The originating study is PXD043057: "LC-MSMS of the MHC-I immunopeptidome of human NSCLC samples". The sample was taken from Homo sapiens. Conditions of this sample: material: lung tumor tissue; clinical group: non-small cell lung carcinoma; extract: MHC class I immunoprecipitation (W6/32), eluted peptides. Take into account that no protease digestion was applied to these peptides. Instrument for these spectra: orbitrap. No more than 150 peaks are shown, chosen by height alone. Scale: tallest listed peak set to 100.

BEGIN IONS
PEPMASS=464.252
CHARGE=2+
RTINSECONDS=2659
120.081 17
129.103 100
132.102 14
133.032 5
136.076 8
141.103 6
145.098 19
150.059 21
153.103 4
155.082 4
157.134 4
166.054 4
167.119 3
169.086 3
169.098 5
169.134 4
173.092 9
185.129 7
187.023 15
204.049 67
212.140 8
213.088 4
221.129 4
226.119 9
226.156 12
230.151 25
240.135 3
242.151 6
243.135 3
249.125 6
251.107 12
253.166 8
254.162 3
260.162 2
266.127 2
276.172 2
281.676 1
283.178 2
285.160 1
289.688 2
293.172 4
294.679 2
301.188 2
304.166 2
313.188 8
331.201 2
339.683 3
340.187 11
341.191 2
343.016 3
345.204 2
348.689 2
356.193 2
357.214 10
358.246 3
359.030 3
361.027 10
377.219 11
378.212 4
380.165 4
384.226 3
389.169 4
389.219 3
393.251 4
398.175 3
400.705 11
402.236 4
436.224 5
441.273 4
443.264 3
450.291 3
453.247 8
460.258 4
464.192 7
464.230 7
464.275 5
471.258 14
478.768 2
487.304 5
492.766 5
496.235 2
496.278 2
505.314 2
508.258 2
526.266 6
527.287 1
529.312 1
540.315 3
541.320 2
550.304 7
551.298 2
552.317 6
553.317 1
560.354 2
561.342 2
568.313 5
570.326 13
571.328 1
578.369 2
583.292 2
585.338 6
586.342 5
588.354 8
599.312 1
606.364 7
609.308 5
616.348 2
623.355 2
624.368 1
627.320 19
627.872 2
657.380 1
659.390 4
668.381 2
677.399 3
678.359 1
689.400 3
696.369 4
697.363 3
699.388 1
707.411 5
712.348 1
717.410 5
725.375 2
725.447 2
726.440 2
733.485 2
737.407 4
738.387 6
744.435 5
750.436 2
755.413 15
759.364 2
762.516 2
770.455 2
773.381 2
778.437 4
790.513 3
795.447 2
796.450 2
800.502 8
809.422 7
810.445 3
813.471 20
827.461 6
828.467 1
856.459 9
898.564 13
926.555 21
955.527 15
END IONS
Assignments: y1 +M 150.059; y2 +T 251.107; y3 +F 398.175; y4 +K 526.266; y5 +T 627.320; y6 +K 755.413; y6++ 378.212; y7 +T 856.459; b2 +AT 173.092; b3 +K 301.188; b4 +T 402.236; b6 +KF 677.399; y3-H2O 380.165; y4-H2O 508.258; y5-H2O 609.308; y6-H2O 737.407; y6-NH3 738.387; b2-H2O 155.082; b3-H2O 283.178; b4-H2O 384.226; b6-H2O 659.390; a2 145.098; internal TKT-H2O 313.188; internal TKT 331.201; internal KTK 358.246; internal TKF 377.219; internal KTKF 505.314; F immonium 120.081
Top hit: ATKTKFTM, very strong
Elemental formula: C41H70N10O12S; Calculated mass: 926.4895 Da; Explained intensity: 21%; Cleavages seen: 7 of 7; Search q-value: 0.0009; Protein: DNA topoisomerase 2-alpha (TOP2A, P11388); Residues: 1321-1328; Species: Homo sapiens; Observed mass: 926.489 Da; Residues whose order the peaks leave open: none